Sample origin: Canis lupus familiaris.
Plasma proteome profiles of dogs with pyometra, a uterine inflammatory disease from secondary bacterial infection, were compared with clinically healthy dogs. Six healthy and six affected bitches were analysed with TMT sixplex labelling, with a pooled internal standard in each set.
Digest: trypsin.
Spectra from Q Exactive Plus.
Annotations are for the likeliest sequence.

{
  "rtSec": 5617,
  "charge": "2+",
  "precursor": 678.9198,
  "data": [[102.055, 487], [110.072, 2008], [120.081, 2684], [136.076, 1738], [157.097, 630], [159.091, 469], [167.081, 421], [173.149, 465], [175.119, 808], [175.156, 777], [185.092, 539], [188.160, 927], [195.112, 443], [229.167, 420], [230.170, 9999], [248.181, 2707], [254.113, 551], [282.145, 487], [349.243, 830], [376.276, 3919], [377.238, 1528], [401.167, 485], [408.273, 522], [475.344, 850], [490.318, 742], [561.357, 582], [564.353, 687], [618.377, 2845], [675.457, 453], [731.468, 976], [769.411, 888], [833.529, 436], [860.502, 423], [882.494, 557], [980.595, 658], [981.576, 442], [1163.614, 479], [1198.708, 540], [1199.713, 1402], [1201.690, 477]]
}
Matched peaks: 376.276 [y1 +K[TMT6plex]]; 475.344 [y2 +V]; 675.457 [y4 +SI]; 833.529 [y6 +GT]; 980.595 [y7 +F]; 377.238 [b1 +[TMT6plex]-F]; 769.411 [b5]; 882.494 [b6 +I]; 981.576 [b7 +V]; 349.243 [a1]; 120.081 [F immonium]; 230.170 [whole tag]
Leading candidate: [TMT6plex]-FFGTSIVK[TMT6plex]
Confidence: near certain, 99%
Modifications: a TMT 6/10/11-plex tag on the N-terminus and a TMT 6/10/11-plex tag on K8
Chemical formula: C60[13C]8H107N11[15N]2O15
Bond coverage: 6 of 7
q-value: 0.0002